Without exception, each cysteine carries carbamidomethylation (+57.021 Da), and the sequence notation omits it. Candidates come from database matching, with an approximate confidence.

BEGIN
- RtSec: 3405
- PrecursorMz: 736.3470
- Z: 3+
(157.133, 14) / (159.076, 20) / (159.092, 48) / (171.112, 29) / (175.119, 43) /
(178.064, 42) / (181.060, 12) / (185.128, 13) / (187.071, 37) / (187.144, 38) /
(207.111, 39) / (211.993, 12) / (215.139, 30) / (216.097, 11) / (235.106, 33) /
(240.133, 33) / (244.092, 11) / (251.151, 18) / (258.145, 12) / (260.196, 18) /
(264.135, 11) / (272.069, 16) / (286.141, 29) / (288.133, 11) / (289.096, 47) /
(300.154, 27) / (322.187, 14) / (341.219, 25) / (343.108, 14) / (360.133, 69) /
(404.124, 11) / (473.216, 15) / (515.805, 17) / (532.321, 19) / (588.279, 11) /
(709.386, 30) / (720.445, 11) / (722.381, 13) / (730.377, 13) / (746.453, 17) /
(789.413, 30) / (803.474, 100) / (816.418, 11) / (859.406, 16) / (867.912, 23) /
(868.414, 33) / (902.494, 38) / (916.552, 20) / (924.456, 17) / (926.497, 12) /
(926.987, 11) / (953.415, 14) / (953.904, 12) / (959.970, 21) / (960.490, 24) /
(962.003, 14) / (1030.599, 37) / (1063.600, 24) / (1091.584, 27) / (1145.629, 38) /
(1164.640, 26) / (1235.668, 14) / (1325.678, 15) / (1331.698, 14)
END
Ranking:
1) CQAICDQWDNLGTLTQKR: 0.99
Modifications: only the fixed ones
Formula: C91H147N29O31S2
Monoisotopic mass: 2206.0259 Da
Bonds covered: 12 of 17
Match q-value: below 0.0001
Protein match: Alpha-actinin-3 (Actn3, O88990)
Location: 489-506
Species: Mus musculus
Observed mass: 2206.019 Da
Interpreted peaks:
159.092 → imm. W
175.119 → y1
272.069 → b2-NH3
289.096 → b2
343.108 → b3-NH3
360.133 → b3
404.124 → internal CDQ
473.216 → b4
515.805 → y9++
532.321 → y4
730.377 → y12++
746.453 → y6
803.474 → y7
859.406 → y14-NH3++
867.912 → y14++
868.414 → y14++ 13C
916.552 → y8
924.456 → y15++
959.970 → y16++
1030.599 → y9
1145.629 → y10
1331.698 → y11

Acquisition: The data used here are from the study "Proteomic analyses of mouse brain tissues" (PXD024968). Sample from Mus musculus. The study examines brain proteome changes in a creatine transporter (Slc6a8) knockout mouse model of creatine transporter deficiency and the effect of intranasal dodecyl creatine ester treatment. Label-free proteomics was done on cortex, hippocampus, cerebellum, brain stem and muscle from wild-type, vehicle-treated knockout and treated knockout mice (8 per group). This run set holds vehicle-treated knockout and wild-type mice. Digestion was done with trypsin. Mass spectrometer: Q Exactive HF. Fragmentation method: HCD.